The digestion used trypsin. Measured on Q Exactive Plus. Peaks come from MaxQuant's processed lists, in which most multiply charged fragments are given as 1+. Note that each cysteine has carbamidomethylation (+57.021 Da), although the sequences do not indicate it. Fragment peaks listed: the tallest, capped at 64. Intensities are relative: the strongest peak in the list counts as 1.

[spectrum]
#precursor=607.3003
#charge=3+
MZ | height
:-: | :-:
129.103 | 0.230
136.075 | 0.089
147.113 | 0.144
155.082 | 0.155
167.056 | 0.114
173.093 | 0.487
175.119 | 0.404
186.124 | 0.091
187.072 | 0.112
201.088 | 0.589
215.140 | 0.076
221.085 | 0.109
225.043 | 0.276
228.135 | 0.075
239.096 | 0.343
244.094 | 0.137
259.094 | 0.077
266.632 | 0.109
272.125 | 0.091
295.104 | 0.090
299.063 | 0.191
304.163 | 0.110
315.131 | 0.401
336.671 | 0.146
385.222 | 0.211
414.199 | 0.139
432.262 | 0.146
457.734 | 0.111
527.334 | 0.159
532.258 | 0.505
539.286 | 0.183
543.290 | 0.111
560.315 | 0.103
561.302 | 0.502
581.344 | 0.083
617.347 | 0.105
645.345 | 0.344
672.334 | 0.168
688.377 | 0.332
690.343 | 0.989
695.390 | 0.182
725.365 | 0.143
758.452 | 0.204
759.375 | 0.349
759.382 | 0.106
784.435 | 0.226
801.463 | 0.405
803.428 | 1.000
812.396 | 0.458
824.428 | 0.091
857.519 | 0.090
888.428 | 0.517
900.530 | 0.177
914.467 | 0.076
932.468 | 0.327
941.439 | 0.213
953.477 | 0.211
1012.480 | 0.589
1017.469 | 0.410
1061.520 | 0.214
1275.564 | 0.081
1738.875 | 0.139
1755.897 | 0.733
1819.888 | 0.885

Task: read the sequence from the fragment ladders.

The precursor at m/z 607.3003 with charge 3+ has a neutral mass of 1818.879 Da.

y series read C-terminus first; origin at water plus a proton (19.018):
y1 175.119: +156.101 = R
y2 304.163: +129.044 = E
y3 432.262: +128.099 = K
y4 561.302: +129.040 = E
y5 690.343: +129.041 = E
y6 803.428: +113.085 = L/I
y7 932.468: +129.040 = E
y8 1061.520: +129.052 = E
Interval from the last y ion to the full peptide (MH+): 758.37 = an unassigned stretch

The b ions, taken from the N-terminus, build up from a proton (1.007):
b? 385.222: +384.215 = an unassigned stretch
b? 532.258: +147.036 = M(+15.99)
b? 645.345: +113.087 = L/I
b? 759.382: +114.037 = N
b? 888.428: +129.046 = E
b? 1017.469: +129.041 = E

That gives [384.215]M[Oxidation]LNEELEEKER; these steps do not settle the rest. Read L as L or I.

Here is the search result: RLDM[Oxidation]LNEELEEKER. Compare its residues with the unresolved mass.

RLD weighs 384.212, for the gap of 384.215.
The whole peptide comes to 1818.878 Da, against 1818.879 measured.

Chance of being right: 99%
Ion assignments: 175.119 = y1 | 304.163 = y2 | 432.262 = y3 | 561.302 = y4 | 690.343 = y5 | 803.428 = y6 | 932.468 = y7 | 1061.520 = y8 | 385.222 = b3 | 532.258 = b4 | 266.632 = b4++ | 645.345 = b5 | 759.382 = b6 | 888.428 = b7 | 1017.469 = b8 | 543.290 = y4-H2O | 672.334 = y5-H2O | 336.671 = y5-H2O++ | 914.467 = y7-H2O | 457.734 = y7-H2O++ | 581.344 = b5-CH4SO | 695.390 = b6-CH4SO | 824.428 = b7-CH4SO | 953.477 = b8-CH4SO | 617.347 = a5 | 1819.888 = prec